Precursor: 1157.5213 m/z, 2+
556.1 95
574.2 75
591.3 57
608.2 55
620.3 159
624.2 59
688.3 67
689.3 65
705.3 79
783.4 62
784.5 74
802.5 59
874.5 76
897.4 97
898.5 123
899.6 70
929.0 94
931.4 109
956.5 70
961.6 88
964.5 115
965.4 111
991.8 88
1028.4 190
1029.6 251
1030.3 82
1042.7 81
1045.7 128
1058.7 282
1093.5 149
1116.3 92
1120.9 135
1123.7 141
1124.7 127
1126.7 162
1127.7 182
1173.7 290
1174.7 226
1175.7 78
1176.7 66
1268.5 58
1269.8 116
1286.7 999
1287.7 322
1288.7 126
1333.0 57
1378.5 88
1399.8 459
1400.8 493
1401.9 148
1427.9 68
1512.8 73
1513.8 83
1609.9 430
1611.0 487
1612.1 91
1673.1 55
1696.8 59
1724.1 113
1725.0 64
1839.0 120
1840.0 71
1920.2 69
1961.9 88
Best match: M[+15.9949]DNVDNPIIIDQFYC[+71.0371]DSPK, likely, 70%
Precursor neutral mass: 2313.028 Da
Explained peaks: b5-NH3+ at 574.2 | b5+ at 591.3 | y5+ at 620.3 | b6-NH3+ at 688.3 | b6+ at 705.3 | y6+ at 783.4 | b7-H2O+ at 784.5 | b7+ at 802.5 | b8-H2O+ at 897.4 | b8-NH3+ at 898.5 | b8-NH3+ iso1 at 899.6 | b9+ at 1028.4 | y8+ at 1058.7 | b10-H2O+ at 1123.7 | b10-H2O+ iso1 at 1124.7 | y9+ at 1173.7 | y9+ iso1 at 1174.7 | y10-H2O+ at 1268.5 | y10+ at 1286.7 | y10+ iso1 at 1287.7 | y11+ at 1399.8 | y11+ iso1 at 1400.8 | y12+ at 1512.8 | b13-H2O+ at 1513.8 | y13+ at 1609.9 | y13+ iso1 at 1611.0 | y14+ at 1724.1 | y14+ iso1 at 1725.0 | y15+ at 1839.0 | y15+ iso1 at 1840.0

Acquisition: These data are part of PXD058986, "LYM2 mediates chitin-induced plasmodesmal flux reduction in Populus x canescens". Species sampled: Populus tremula x Populus alba. The proteins underwent trypsin digestion. The instrument used was LTQ Orbitrap Velos. Fragment tolerance: 0.5 m/z.